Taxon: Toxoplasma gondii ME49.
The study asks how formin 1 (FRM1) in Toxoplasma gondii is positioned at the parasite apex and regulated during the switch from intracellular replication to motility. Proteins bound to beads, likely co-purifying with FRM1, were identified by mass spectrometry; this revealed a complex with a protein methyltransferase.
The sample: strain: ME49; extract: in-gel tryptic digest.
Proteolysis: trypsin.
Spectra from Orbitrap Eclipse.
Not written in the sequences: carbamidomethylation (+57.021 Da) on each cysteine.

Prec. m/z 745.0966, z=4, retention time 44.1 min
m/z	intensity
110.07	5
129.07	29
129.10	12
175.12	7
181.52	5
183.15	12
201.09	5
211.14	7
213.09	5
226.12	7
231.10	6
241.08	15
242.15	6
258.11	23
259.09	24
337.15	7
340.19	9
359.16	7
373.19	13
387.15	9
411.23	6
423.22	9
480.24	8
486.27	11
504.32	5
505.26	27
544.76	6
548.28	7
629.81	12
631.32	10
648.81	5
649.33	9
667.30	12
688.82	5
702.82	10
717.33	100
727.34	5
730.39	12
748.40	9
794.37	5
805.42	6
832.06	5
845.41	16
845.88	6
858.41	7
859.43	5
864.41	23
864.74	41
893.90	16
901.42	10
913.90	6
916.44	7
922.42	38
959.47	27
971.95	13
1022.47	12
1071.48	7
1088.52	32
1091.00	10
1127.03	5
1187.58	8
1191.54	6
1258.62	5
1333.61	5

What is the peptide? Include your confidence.
GAEEPIEAHTVGPSDGGDAVENKPDACVR
Assignment confidence: very strong

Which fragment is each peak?
175.12 [y1], 505.26 [y4], 717.33 [y6], 423.22 [y7^2], 959.47 [y8], 480.24 [y8^2], 1088.52 [y9], 544.76 [y9^2], 1187.58 [y10], 1258.62 [y11], 629.81 [y11^2], 893.90 [y17^2], 922.42 [y18^2], 971.95 [y19^2], 1022.47 [y20^2], 1091.00 [y21^2], 794.37 [y23^3], 832.06 [y24^3], 864.41 [y25^3], 129.07 [b2], 258.11 [b3], 387.15 [b4], 1071.48 [y9-NH3], 913.90 [y18-NH3^2], 183.15 [internal-PI-CO], 201.09 [internal-AE], 211.14 [internal-PI], 213.09 [internal-PD], 231.10 [internal-EE-CO], 241.08 [internal-EE-H2O], 259.09 [internal-EE], 340.19 [internal-EPI], 411.23 [internal-PIEA], 548.28 [internal-PIEAH], 649.33 [internal-PIEAHT], 110.07 [immonium H], 864.74 [y25^3 13C]